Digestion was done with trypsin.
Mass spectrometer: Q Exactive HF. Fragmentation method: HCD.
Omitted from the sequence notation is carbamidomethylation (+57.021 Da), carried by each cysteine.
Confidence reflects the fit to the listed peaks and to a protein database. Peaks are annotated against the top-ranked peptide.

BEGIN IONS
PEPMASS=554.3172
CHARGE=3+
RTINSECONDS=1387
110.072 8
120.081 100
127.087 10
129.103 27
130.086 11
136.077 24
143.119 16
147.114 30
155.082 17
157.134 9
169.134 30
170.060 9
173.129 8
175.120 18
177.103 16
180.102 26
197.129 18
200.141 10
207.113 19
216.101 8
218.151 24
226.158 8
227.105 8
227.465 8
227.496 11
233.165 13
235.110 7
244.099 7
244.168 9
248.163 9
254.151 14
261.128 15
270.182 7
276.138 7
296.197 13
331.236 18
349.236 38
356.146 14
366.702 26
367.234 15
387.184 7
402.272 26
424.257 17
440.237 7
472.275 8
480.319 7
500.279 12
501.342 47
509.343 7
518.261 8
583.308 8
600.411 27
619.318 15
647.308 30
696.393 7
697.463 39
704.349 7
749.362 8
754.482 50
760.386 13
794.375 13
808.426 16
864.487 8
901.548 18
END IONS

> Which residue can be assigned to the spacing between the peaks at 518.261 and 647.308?
Between the peaks lies a gap of 129.047, matching glutamate (E), for which the residue mass is 129.043.

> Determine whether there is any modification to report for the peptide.
Yep: oxidation on M2.

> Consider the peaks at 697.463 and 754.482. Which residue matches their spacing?
A gap of 57.019 fits glycine (G), residue mass 57.021.

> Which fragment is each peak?
120.081	Imm-F
754.482	y8
501.342	y5
697.463	y7
349.236	y7(2+)
647.308	b5
147.114	y1
129.103	y1-H2O
600.411	y6
402.272	y4
218.151	y2
331.236	y3
197.129	b2-CH4SO
901.548	y9
155.082	internal GP
367.234	internal PVVA
261.128	b2
619.318	a5
254.151	internal GPV
760.386	b6
296.197	internal PVV
130.086	y1-NH3
200.141	y2-H2O
127.087	internal GP-CO
518.261	b4
583.308	b5-CH4SO
696.393	b6-CH4SO
276.138	internal M[Oxidation]K
480.319	internal PVVAI
270.182	internal VVA

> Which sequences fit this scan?
IM[Oxidation]KEEIFGPVVAIAK
Reliability: 99%

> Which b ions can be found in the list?
b2, b4, b5 and b6.